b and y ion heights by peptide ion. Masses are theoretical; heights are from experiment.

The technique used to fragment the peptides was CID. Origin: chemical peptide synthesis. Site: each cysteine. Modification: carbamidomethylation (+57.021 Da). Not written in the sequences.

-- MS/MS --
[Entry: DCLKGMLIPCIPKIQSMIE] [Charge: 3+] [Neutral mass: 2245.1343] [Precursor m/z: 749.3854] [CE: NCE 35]
mass/charge|Abundance|Annotation
261.145|50|y2
466.241|50|b8++
473.257|40|y8++
479.217|20|y4
514.767|10|b9++
529.799|10|y9++
594.782|20|b10++
607.276|30|y5
651.324|120|b11++
658.341|779|y11++
699.851|20|b12++
705.306|10|b6
714.883|30|y12++
818.390|50|b7
820.440|60|b14++
884.470|120|b15++
927.986|140|b16++
929.504|50|y16++
931.474|470|b8
945.507|150|y8
986.046|20|y17++
993.506|999|b17++
1050.048|370|b18++
1301.641|20|b11
1315.675|30|y11

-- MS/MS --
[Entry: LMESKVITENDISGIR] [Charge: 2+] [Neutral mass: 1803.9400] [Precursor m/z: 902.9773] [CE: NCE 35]
mass/charge|Abundance|Annotation
345.224|330|y3
374.174|40|b3
432.257|80|y4
451.754|10|b8++
461.206|60|b4
502.754|20|y9++
545.341|290|y5
559.296|80|y10++
573.297|70|b10++
589.301|120|b5
630.811|50|b11++
660.367|90|y6
672.878|100|y12++
687.353|10|b12++
688.370|390|b6
716.394|240|y13++
730.869|30|b13++
759.379|50|b14++
774.410|230|y7
780.915|150|y14++
801.454|340|b7
846.435|50|y15++
1004.501|849|y9
1031.544|70|b9
1117.585|999|y10
1145.587|30|b10
1216.653|759|y11
1260.614|190|b11
1344.748|50|y12
1373.698|40|b12
1431.780|40|y13
1460.730|40|b13
1517.752|10|b14
1560.823|20|y14
1630.836|70|b15

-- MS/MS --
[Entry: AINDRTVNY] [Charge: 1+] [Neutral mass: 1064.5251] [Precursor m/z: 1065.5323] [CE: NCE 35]
mass/charge|Abundance|Annotation
414.198|20|b4
570.299|170|b5
652.341|999|y5
671.347|60|b6
767.368|60|y6
770.416|80|b7
881.411|40|y7
884.458|390|b8
994.495|20|y8

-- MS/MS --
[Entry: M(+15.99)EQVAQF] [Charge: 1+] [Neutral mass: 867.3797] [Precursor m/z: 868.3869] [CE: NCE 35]
mass/charge|Abundance|Annotation
277.085|50|b2
294.145|20|y2
365.182|10|y3
405.144|250|b3
464.250|60|y4
504.212|390|b4
575.249|430|b5
592.309|120|y5
703.308|999|b6
721.352|60|y6

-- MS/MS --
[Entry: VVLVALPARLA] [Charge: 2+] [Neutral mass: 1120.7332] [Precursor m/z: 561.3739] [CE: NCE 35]
mass/charge|Abundance|Annotation
199.144|50|b2
203.139|10|y2
312.228|130|b3
359.240|20|y3
411.297|190|b4
430.277|20|y4
460.308|140|b9++
462.305|120|y9++
482.334|280|b5
511.840|10|y10++
516.850|280|b10++
527.330|999|y5
595.418|709|b6
640.414|310|y6
711.451|410|y7
763.508|20|b8
810.520|130|y8
919.609|50|b9
923.604|130|y9

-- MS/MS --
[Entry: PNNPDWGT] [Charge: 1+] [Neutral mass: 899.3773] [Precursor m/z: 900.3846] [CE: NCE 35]
mass/charge|Abundance|Annotation
326.146|100|b3
363.166|30|y3
423.199|30|b4
538.226|480|b5
575.246|639|y5
689.289|290|y6
724.305|999|b6
781.326|539|b7
803.332|30|y7

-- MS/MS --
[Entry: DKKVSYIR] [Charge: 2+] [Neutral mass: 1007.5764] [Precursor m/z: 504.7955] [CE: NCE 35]
mass/charge|Abundance|Annotation
175.119|50|y1
244.129|90|b2
288.203|40|y2
319.187|10|y5++
372.224|70|b3
383.235|140|y6++
417.740|10|b7++
447.282|999|y7++
451.266|50|y3
471.293|190|b4
538.298|320|y4
558.325|10|b5
637.367|539|y5
721.388|10|b6
765.462|559|y6
834.472|40|b7

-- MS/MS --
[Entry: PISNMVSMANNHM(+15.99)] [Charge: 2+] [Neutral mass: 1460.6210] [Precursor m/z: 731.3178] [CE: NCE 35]
mass/charge|Abundance|Annotation
211.144|10|b2
298.176|60|b3
303.112|40|y2
367.141|30|y6++
412.219|60|b4
417.155|60|y3
525.712|40|y9++
531.198|420|y4
543.260|200|b5
582.733|100|y10++
602.235|310|y5
626.249|90|y11++
642.328|350|b6
648.795|190|b12++
682.791|40|y12++
820.308|999|y7
860.400|40|b8
919.376|509|y8
931.438|70|b9
1045.480|30|b10
1050.417|110|y9
1159.523|20|b11
1164.459|130|y10
1251.491|330|y11
1296.582|60|b12

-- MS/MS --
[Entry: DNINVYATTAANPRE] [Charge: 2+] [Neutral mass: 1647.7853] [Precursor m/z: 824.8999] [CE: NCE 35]
mass/charge|Abundance|Annotation
304.162|30|y2
343.161|30|b3
401.214|999|y3
457.204|50|b4
515.257|849|y4
556.273|320|b5
586.294|519|y5
653.823|20|y12++
657.331|320|y6
710.365|40|y13++
719.336|130|b6
751.373|270|b14++
758.379|280|y7
767.386|30|y14++
790.373|150|b7
859.427|320|y8
891.421|130|b8
930.464|310|y9
992.468|110|b9
1063.505|200|b10
1093.527|609|y10
1134.543|509|b11
1192.596|70|y11
1248.585|609|b12
1306.639|80|y12